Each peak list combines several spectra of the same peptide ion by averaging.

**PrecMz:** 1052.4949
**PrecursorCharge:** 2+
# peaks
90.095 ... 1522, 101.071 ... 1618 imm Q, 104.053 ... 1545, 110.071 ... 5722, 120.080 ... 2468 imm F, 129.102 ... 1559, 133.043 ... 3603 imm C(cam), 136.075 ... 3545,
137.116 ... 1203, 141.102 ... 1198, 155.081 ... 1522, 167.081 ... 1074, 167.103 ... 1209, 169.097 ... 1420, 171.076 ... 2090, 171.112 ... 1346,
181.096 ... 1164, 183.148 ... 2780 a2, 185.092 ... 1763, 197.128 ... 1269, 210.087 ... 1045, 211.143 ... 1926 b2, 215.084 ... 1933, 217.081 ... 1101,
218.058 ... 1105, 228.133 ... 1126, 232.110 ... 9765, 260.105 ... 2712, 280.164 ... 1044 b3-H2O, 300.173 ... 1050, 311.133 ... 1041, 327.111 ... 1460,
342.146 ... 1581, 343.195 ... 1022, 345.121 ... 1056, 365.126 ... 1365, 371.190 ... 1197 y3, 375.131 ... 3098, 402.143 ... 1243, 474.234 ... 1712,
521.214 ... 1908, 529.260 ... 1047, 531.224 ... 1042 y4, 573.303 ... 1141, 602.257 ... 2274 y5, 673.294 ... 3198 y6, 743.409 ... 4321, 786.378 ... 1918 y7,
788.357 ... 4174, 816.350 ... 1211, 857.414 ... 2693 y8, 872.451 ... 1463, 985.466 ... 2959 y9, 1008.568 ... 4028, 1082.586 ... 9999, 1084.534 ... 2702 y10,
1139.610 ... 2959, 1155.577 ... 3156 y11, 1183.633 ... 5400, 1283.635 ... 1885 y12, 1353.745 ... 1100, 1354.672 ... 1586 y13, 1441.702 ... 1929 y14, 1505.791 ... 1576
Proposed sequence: LPSC(cm)GFSAQAVQALAAC(cam)GER(+10) [near certain, 99%]
Modifications: carboxymethylation on C4, carbamidomethylation on C17 and a heavy SILAC label on R20
Molecular formula: C81[13C]6H140N22[15N]4O30S2
Backbone bonds with an ion: 13 of 19
Order taken from the database: L1-P2, S3-F6, G18-R20

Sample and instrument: The sample comes from Escherichia coli. MS2 fragmentation method: HCD.